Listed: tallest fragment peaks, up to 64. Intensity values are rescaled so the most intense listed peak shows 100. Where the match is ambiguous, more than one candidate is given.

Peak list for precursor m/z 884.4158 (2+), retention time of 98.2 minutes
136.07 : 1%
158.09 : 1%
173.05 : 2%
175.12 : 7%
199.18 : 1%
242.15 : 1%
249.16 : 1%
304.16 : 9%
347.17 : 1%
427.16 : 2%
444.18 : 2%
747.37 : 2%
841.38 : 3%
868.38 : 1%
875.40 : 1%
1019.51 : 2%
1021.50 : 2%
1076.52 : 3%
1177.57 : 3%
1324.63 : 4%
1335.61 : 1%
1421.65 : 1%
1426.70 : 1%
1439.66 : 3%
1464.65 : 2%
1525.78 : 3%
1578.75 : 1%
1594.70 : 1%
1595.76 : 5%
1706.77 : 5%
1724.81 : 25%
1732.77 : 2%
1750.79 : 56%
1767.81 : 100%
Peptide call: [+43.0058]-ERDFTSLENTVEER
Confidence: 90%
Monoisotopic mass: 1766.8071 Da | Mass error: +5.6 ppm | Intensity explained: 58% | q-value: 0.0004 | From protein: Cytoskeleton-associated protein 4 (Ckap4, D3ZH41) | Organism: Rattus norvegicus | Order taken from the database: S6-E8, N9-V11
Peak identities:
ion	m/z
p	1767.81
y2	304.16
y1	175.12
y13	1595.76
y11	1324.63
y12	1439.66
y9	1076.52
y10	1177.57
b12	1464.65
y6	747.37
b3	444.18
b3-NH3	427.16
b1	173.05
b11	1335.61
p-H2O^2+	875.40
y12-H2O	1421.65
y13-NH3	1578.75
y1-NH3	158.09

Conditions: organism=Rattus norvegicus. Protease used: trypsin. These spectra were measured on Q Exactive.